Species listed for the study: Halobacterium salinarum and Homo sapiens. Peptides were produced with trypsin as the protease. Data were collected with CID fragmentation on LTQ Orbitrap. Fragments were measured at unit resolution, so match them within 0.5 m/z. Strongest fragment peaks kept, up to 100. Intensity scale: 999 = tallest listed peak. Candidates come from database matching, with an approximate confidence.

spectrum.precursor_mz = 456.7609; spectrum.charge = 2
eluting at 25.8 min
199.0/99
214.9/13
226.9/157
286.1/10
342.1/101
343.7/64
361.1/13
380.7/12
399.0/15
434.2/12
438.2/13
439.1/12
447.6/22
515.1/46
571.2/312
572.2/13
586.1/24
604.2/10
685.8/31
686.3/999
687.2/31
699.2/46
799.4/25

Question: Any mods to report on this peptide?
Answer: Negative.

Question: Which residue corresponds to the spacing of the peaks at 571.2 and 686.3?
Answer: The interval measures 115.1 and matches aspartate (D), residue mass 115.0.

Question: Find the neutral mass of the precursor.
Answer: The calculation (m/z − 1.00728) × 2 returns 911.507 Da.

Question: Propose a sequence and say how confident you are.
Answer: IIDPLADR
Est. probability: 99%

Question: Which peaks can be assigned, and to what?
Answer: y6+ = 686.3 | y5+ = 571.2 | b2+ = 226.9 | b3+ = 342.1 | a2+ = 199.0 | y6++ = 343.7 | y6+ isotope = 687.2 | y7+ = 799.4 | precursor-H2O++ = 447.6 | y5+ isotope = 572.2 | y3+ = 361.1

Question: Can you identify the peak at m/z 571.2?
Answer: m/z 571.2 is y5+: the last 5 residues (PLADR), charge 1+.

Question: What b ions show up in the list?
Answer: b2 and b3.

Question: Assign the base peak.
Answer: The annotation at m/z 686.3 is y6+, which stands for the last 6 residues (DPLADR), charge 1+.